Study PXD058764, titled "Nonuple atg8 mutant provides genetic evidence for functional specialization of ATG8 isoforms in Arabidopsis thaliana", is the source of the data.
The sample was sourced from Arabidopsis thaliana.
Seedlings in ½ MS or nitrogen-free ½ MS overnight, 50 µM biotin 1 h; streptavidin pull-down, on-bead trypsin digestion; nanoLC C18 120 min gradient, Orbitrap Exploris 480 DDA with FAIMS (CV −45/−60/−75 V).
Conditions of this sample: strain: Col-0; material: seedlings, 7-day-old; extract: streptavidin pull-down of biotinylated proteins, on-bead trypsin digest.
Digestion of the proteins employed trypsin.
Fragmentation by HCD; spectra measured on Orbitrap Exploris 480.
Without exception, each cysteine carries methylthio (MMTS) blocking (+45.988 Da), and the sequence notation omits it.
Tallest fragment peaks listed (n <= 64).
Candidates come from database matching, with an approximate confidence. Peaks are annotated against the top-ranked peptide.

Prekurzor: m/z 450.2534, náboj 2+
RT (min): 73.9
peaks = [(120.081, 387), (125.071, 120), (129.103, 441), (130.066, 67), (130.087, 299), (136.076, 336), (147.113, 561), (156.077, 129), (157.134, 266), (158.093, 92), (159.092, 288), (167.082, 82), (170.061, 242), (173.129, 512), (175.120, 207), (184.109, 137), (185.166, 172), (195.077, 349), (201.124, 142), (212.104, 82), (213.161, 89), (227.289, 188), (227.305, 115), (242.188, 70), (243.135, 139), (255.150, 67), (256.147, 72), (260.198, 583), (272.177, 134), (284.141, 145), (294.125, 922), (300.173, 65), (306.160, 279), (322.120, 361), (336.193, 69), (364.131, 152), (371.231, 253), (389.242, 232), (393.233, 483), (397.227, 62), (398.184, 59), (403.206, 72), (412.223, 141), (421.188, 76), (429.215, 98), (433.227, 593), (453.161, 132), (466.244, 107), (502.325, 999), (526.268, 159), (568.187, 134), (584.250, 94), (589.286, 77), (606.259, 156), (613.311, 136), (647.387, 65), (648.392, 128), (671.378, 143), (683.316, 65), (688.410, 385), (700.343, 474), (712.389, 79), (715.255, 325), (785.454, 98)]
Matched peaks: y1+ at 147.113; y2+ at 260.198; y3+ at 389.242; y4+ at 502.325; y5+ at 688.410; y6+ at 785.454; y6++ at 393.233; b2+ at 212.104; b3+ at 398.184; y1-H2O+ at 129.103; y1-NH3+ at 130.087; y2-H2O+ at 242.188; y3-H2O+ at 371.231; y5-NH3+ at 671.378; y5-NH3++ at 336.193; b2-NH3+ at 195.077; a2+ at 184.109; int PWL at 397.227; int WLE at 429.215; int PWLE at 526.268; immonium W at 159.092
ID: NPWLELK
Reliability: 0.99
Elemental formula: C43H66N10O11; Calculated monoisotopic mass: 898.4913 Da; Cleavages seen: 6 of 6; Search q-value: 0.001; Measured neutral mass: 898.492 Da; Order not shown by the fragments: none